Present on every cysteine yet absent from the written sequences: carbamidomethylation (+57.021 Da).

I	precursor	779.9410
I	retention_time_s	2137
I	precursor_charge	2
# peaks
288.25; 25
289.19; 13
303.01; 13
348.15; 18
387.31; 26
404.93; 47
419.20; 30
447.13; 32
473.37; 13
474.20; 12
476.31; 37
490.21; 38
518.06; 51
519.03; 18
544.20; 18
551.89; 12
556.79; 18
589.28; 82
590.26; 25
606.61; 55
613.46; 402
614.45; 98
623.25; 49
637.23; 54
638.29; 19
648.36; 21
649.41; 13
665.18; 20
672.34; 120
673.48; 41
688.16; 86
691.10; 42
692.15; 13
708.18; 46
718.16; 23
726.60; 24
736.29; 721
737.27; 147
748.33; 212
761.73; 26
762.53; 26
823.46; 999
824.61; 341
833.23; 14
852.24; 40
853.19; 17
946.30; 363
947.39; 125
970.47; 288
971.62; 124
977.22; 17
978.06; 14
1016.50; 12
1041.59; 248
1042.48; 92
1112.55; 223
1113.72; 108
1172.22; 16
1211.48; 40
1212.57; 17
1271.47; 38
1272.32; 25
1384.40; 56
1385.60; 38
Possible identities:
#1 IAYVAAM(+15.99)PIPEVIR (confidence 99%)
Precursor error: +5.5 ppm
Intensity explained: 79%
Backbone bonds with an ion: 9 of 13
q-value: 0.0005
Organism: Acetobacterium wieringae
Observed mass: 1557.867 Da
Order taken from the database: I1-A2, P8-I9, P10-E11, I13-R14
Marked peaks:
y7	823.46
b7	736.29
y5	613.46
b9	946.30
y7 M+1	824.61
y8	970.47
y9	1041.59
y10	1112.55
b7 M+1	737.27
b9 M+1	947.39
y8 M+1	971.62
y10 M+1	1113.72
y5 M+1	614.45
y9 M+1	1042.48
y12^2	688.16
b6	589.28
y11	1211.48
a5	490.21
b12	1271.47
b4	447.13
a4	419.20
y3	387.31
y2	288.25
b12 M+1	1272.32
b6 M+1	590.26
b7-18	718.16
b3	348.15
y11 M+1	1212.57

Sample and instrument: Organisms in this study: Acetobacterium wieringae and Anaerotignum neopropionicum DSM 3847. Sample details: strain: Acetobacterium wieringae strain JM + Anaerotignum neopropionicum DSM 3847; material: cell pellet; treatment: carbon monoxide with 20 mM acetate; medium: basal medium with 1 mM formate, 0.1 g/L yeast extract, 20 mM acetate, CO/N2/CO2 (50:30:20) headspace; time: day 15; extract: SDS lysate, in-gel trypsin digest; fraction: gel slice 3. The digestion used trypsin. MS instrument: LTQ Orbitrap | fragmentation: CID. MS2 resolution: low (0.5 m/z tolerance).